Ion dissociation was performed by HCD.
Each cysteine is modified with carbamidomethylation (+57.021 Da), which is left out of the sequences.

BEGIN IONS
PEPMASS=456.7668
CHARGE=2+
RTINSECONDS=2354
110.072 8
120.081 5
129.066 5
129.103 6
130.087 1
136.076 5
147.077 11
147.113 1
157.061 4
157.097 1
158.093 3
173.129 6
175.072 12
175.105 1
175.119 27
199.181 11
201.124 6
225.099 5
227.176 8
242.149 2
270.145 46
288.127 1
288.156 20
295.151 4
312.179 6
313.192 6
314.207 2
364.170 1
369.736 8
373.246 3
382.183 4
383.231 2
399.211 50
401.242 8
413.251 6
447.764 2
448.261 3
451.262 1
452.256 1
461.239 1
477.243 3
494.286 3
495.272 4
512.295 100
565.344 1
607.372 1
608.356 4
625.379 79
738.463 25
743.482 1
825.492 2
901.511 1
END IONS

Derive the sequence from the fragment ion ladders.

Converting the precursor at m/z 456.7668 (2+) to neutral mass gives 911.519 Da.

y series read C-terminus first; origin at water plus a proton (19.018):
y1 175.119: +156.101 = R
y2 312.179: +137.060 = H
y3 399.211: +87.032 = S
y4 512.295: +113.084 = L/I
y5 625.379: +113.084 = L/I
y6 738.463: +113.084 = L/I
y7 825.492: +87.029 = S
Beyond the last y ion, up to the whole peptide (MH+): 87.03 = S

The b ions, taken from the N-terminus, build up from a proton (1.007):
b2 175.072: +174.065 = tentatively S + S
b3 288.156: +113.084 = L/I
b4 401.242: +113.086 = L/I

SSLLLSHR matches; calculated mass 911.519 Da. These steps cannot tell L from I.

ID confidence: very high, 99%
What each peak is: 175.119 -> y1 | 312.179 -> y2 | 399.211 -> y3 | 512.295 -> y4 | 625.379 -> y5 | 313.192 -> y5++ | 738.463 -> y6 | 369.736 -> y6++ | 825.492 -> y7 | 413.251 -> y7++ | 175.072 -> b2 | 288.156 -> b3 | 401.242 -> b4 | 158.093 -> y1-NH3 | 295.151 -> y2-NH3 | 382.183 -> y3-NH3 | 494.286 -> y4-H2O | 495.272 -> y4-NH3 | 607.372 -> y5-H2O | 608.356 -> y5-NH3 | 157.061 -> b2-H2O | 270.145 -> b3-H2O | 383.231 -> b4-H2O | 147.077 -> a2 | 373.246 -> a4 | 447.764 -> parent-H2O++ | 173.129 -> int(SL-CO) | 199.181 -> int(LL-CO) | 201.124 -> int(SL) | 225.099 -> int(SH) | 227.176 -> int(LL) | 314.207 -> int(SLL) | 110.072 -> H immonium